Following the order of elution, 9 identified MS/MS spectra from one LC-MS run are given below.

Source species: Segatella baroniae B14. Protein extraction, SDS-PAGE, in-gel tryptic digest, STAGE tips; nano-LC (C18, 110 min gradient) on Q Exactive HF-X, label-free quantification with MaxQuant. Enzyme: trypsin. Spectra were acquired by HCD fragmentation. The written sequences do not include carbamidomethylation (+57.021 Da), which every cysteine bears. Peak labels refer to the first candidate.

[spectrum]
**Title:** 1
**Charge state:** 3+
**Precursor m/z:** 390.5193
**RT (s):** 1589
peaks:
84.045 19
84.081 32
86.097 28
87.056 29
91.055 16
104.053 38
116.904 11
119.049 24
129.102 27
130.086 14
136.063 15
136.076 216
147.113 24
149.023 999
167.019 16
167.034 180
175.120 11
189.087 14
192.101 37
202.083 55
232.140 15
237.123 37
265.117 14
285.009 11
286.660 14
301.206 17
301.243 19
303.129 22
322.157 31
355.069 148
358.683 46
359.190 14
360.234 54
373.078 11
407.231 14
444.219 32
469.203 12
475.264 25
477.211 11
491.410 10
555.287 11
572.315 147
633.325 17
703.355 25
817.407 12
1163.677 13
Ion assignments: {"y1": 147.113, "y3": 360.234, "y4": 475.264, "y5": 572.315, "y5(2+)": 286.660, "y6": 703.355, "y7": 817.407, "b2": 265.117, "y1-H2O": 129.102, "y1-NH3": 130.086, "y5-NH3": 555.287, "a2": 237.123, "internal-TSN": 303.129, "Imm-K-NH3": 84.081, "Imm-N": 87.056, "Imm-M": 104.053, "Imm-Y": 136.076}
Sequence: YTSNMPDGRK picked at isotope +1
Estimated confidence: very high, 99%
Other candidates: -
Mods: none
Bonds covered: 7 of 9
Stretches of unproven order: Y1-T2, G8-R9

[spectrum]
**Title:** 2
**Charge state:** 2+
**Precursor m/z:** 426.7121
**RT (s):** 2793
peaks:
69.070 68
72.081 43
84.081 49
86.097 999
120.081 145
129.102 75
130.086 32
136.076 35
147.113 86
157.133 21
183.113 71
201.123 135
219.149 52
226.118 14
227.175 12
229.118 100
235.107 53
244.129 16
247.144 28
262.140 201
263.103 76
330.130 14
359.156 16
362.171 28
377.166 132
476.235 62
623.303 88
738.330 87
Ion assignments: {"y1": 147.113, "y2": 262.140, "y3": 377.166, "y4": 476.235, "y5": 623.303, "y6": 738.330, "b2": 229.118, "y1-H2O": 129.102, "y1-NH3": 130.086, "y2-H2O": 244.129, "y3-H2O": 359.156, "a2": 201.123, "internal-FV-CO": 219.149, "internal-DF-CO": 235.107, "internal-FV": 247.144, "internal-DF": 263.103, "internal-VDD": 330.130, "internal-DFV": 362.171, "Imm-V": 72.081, "Imm-K-NH3": 84.081, "Imm-L/I": 86.097, "Imm-F": 120.081}
Sequence: IDFVDDK picked at isotope +1
Estimated confidence: very high, 99%
Other candidates: -
Mods: none
Bonds covered: 6 of 6
Stretches of unproven order: none

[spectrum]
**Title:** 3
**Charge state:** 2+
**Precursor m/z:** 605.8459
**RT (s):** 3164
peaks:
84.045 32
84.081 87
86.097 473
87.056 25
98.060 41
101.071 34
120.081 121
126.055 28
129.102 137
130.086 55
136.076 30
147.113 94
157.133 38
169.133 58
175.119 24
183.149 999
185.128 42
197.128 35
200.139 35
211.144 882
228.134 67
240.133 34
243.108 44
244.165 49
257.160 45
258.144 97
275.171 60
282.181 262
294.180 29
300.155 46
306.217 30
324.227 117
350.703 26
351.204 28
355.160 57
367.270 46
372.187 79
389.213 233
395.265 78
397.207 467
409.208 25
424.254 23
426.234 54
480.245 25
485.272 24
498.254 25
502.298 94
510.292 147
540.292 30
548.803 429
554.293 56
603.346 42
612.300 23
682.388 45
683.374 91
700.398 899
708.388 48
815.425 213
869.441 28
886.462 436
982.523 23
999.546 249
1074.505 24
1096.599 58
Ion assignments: {"y1": 147.113, "y2": 275.171, "y3": 389.213, "y4": 502.298, "y5": 603.346, "y6": 700.398, "y6(2+)": 350.703, "y7": 815.425, "y8": 886.462, "y9": 999.546, "y10": 1096.599, "y10(2+)": 548.803, "b2": 211.144, "b3": 324.227, "b4": 395.265, "b5": 510.292, "b7": 708.388, "y1-H2O": 129.102, "y1-NH3": 130.086, "y2-H2O": 257.160, "y2-NH3": 258.144, "y3-NH3": 372.187, "y4-NH3": 485.272, "y6-H2O": 682.388, "y6-NH3": 683.374, "y8-NH3": 869.441, "y9-NH3": 982.523, "y10-NH3(2+)": 540.292, "b3-H2O": 306.217, "a2": 183.149, "a4": 367.270, "internal-LA-CO": 157.133, "internal-LA": 185.128, "internal-LN-CO": 200.139, "internal-LN": 228.134, "internal-NQ": 243.108, "internal-PLA": 282.181, "internal-LAD": 300.155, "internal-PLAD": 397.207, "internal-PTLN": 426.234, "internal-PTLNQ": 554.293, "Imm-Q-NH3": 84.045, "Imm-K-NH3": 84.081, "Imm-L/I": 86.097, "Imm-N": 87.056, "Imm-Q": 101.071, "y6(2+) 13C": 351.204}
Sequence: LPLADPTLNQK picked at isotope +1
Estimated confidence: very high, 99%
Other candidates: -
Mods: none
Bonds covered: 10 of 10
Stretches of unproven order: none

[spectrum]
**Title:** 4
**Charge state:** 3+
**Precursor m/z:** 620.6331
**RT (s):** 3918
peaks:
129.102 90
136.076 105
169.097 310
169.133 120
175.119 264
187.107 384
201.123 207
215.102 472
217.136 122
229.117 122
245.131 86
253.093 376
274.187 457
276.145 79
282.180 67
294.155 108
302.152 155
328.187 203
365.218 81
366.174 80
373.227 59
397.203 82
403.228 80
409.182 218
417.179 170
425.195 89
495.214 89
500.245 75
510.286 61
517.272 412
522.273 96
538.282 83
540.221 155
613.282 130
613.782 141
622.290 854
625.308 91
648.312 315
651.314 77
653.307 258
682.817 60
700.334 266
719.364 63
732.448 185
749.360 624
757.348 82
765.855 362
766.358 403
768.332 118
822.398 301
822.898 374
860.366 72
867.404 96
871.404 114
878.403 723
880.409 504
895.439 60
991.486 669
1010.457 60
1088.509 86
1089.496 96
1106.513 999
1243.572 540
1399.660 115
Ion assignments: {"y1": 175.119, "y2": 274.187, "y3": 403.228, "y4": 517.272, "y5": 648.312, "y6": 749.360, "y7": 878.403, "y8": 991.486, "y9": 1106.513, "y10": 1243.572, "y10(2+)": 622.290, "y12": 1399.660, "y12(2+)": 700.334, "y13(2+)": 765.855, "y14(2+)": 822.398, "b2": 215.102, "b3": 328.187, "b8": 867.404, "y4-NH3": 500.245, "y9-H2O": 1088.509, "y9-NH3": 1089.496, "y10-H2O(2+)": 613.282, "y10-NH3(2+)": 613.782, "y13-NH3(2+)": 757.348, "y15-NH3(2+)": 871.404, "b8-H2O(2+)": 425.195, "a2": 187.107, "internal-DL-CO": 201.123, "internal-LM-CO": 217.136, "internal-DL": 229.117, "internal-LM": 245.131, "internal-HD": 253.093, "internal-GVH": 294.155, "internal-LMG": 302.152, "internal-HDI": 366.174, "internal-GVHD": 409.182, "internal-DLMG": 417.179, "y13(2+) 13C": 766.358, "y14(2+) 13C": 822.898}
Sequence: VDLMGVHDIETMNEVR picked at isotope +2
Estimated confidence: very high, 99%
Other candidates: -
Mods: none
Bonds covered: 13 of 15
Stretches of unproven order: V1-D2, G5-V6

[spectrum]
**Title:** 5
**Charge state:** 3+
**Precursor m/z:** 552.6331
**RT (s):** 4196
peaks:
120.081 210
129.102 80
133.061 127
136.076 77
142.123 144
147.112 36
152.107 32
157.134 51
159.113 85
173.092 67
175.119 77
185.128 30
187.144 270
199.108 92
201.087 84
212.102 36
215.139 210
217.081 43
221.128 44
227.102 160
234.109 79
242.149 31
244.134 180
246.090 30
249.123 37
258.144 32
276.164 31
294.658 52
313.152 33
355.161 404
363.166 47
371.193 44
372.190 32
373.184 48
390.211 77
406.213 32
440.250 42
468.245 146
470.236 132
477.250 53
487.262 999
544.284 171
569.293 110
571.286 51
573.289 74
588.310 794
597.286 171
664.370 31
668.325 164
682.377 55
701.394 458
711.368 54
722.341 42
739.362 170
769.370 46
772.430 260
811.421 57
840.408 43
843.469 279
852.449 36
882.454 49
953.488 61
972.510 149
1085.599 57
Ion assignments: {"y1": 175.119, "y2": 276.164, "y3": 390.211, "y4": 487.262, "y4(2+)": 244.134, "y5": 588.310, "y5(2+)": 294.658, "y6": 701.394, "y7": 772.430, "y8": 843.469, "y9": 972.510, "y10": 1085.599, "b2": 215.139, "b5": 569.293, "b6": 682.377, "b7": 811.421, "b8": 882.454, "b9": 953.488, "y3-NH3": 373.184, "y4-NH3": 470.236, "y5-NH3": 571.286, "y13-H2O(2+)": 711.368, "b6-H2O": 664.370, "a2": 187.144, "internal-AI-CO": 157.134, "internal-EA-CO": 173.092, "internal-AI": 185.128, "internal-TP": 199.108, "internal-EA": 201.087, "internal-PN": 212.102, "internal-PE": 227.102, "internal-QL": 242.149, "internal-TPN": 313.152, "internal-PEQ": 355.161, "internal-EQL": 371.193, "internal-PEQL": 468.245, "internal-PEQLE": 597.286, "internal-PEQLEA": 668.325}
Sequence: ITPEQLEAAITPNTR picked at isotope +2
Estimated confidence: very high, 99%
Other candidates: -
Mods: none
Bonds covered: 11 of 14
Stretches of unproven order: I1-T2, P3-Q5

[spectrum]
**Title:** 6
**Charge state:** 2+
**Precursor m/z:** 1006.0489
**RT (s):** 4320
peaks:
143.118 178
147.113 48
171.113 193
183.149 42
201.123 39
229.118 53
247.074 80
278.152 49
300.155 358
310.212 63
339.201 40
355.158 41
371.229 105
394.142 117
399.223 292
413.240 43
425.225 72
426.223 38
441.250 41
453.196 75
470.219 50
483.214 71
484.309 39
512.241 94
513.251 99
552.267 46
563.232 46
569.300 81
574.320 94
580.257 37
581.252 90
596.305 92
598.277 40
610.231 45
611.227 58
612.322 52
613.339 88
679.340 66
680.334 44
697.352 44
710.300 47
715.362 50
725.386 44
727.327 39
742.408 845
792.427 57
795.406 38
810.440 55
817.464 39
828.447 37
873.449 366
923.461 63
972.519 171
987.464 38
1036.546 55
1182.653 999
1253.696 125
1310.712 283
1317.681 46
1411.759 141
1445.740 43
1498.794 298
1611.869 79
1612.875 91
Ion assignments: {"y1": 147.113, "y5": 574.320, "y7": 742.408, "y8": 873.449, "y9": 972.519, "y11": 1182.653, "y12": 1253.696, "y13": 1310.712, "y14": 1411.759, "y15": 1498.794, "y16": 1611.869, "b2": 171.113, "b3": 300.155, "b4": 399.223, "b9": 828.447, "y3-NH3": 371.229, "y7-NH3": 725.386, "b9-H2O": 810.440, "a2": 143.118, "internal-IS": 201.123, "internal-EV": 229.118, "internal-PIV": 310.212, "internal-GAPI": 339.201, "internal-PAGE": 355.158, "internal-PIVM": 441.250, "internal-PAGEQI": 596.305, "y16 13C": 1612.875}
Sequence: GLEVISTGAPIVMPAGEQIK picked at isotope +1
Estimated confidence: very high, 99%
Other candidates: -
Mods: none
Bonds covered: 13 of 19
Stretches of unproven order: G1-L2, P10-I11, P14-A15, G16-I19

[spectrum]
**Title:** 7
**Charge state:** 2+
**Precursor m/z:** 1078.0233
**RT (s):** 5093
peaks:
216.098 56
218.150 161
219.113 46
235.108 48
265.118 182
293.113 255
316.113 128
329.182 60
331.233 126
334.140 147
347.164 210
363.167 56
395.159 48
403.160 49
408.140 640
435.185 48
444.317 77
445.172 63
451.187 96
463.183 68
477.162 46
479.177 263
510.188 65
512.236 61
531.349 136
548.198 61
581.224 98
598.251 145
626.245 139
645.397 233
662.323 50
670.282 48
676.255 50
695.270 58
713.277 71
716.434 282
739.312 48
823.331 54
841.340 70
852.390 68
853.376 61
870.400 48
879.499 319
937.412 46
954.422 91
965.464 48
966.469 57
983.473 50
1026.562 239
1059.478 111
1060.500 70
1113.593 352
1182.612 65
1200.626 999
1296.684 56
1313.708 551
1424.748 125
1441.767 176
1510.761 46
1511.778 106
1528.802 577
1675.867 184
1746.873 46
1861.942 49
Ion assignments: {"y2": 218.150, "y3": 331.233, "y4": 444.317, "y5": 531.349, "y6": 645.397, "y7": 716.434, "y8": 879.499, "y9": 1026.562, "y10": 1113.593, "y11": 1200.626, "y12": 1313.708, "y13": 1441.767, "y14": 1528.802, "y15": 1675.867, "y17": 1861.942, "b2": 293.113, "b3": 408.140, "b4": 479.177, "b5": 626.245, "b6": 713.277, "b7": 841.340, "b8": 954.422, "y11-H2O": 1182.612, "y12-NH3": 1296.684, "y13-NH3": 1424.748, "y14-NH3": 1511.778, "b6-H2O": 695.270, "b7-H2O": 823.331, "a2": 265.118, "a5": 598.251, "internal-SQ": 216.098, "internal-AF": 219.113, "internal-FS": 235.108, "internal-EDA": 316.113, "internal-SQL": 329.182, "internal-DAF": 334.140, "internal-FSQ": 363.167, "internal-EDAF": 463.183}
Sequence: YEDAFSQLSSFYANSLIAK picked at isotope +1
Estimated confidence: very high, 99%
Other candidates: -
Mods: none
Bonds covered: 16 of 18
Stretches of unproven order: Y1-E2, A18-K19

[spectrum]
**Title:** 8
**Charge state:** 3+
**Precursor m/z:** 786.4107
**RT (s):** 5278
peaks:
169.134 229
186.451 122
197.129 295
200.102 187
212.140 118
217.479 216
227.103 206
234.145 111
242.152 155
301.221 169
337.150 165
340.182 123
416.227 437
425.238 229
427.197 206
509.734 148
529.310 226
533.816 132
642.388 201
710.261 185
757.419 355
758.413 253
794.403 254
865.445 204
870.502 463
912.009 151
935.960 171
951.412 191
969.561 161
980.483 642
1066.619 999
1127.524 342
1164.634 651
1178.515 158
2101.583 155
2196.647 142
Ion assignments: {"y4": 416.227, "y5": 529.310, "y6": 642.388, "y7": 757.419, "y8": 870.502, "y9": 969.561, "y10": 1066.619, "y10(2+)": 533.816, "b2": 242.152, "b8": 951.412, "y4-NH3(2+)": 200.102, "internal-PVID": 425.238, "internal-PGCYTM": 710.261}
Sequence: LQPGCYTMPEIPVIDLLPGSR picked at isotope +1
Estimated confidence: high, 90%
Other candidates: -
Mods: only the fixed ones
Bonds covered: 9 of 20
Stretches of unproven order: L1-Q2, P3-M8, P9-I11, P18-R21

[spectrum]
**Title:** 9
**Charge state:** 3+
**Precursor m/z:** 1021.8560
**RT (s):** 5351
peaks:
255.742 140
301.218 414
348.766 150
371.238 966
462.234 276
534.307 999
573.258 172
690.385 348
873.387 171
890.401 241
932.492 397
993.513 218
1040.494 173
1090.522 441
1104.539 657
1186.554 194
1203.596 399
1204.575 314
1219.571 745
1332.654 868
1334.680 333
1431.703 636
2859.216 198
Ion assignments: {"y3": 371.238, "y4": 534.307, "y6": 690.385, "y8": 932.492, "y10": 1104.539, "y11": 1219.571, "y12": 1332.654, "y13": 1431.703, "b9": 890.401, "b11": 1090.522, "b12": 1203.596, "y25-NH3(2+)": 1334.680, "b6-H2O": 573.258, "b9-NH3": 873.387, "b12-NH3": 1186.554}
Sequence: GGFDLTNNASLLLSQVVLDGDNQGVYPVR picked at isotope +2
Estimated confidence: high, 85%
Other candidates: other, very low, 15%
Mods: none
Bonds covered: 11 of 28
Stretches of unproven order: G1-A9, S10-L11, L13-V16, G20-D21, N22-Q23, G24-V25, P27-R29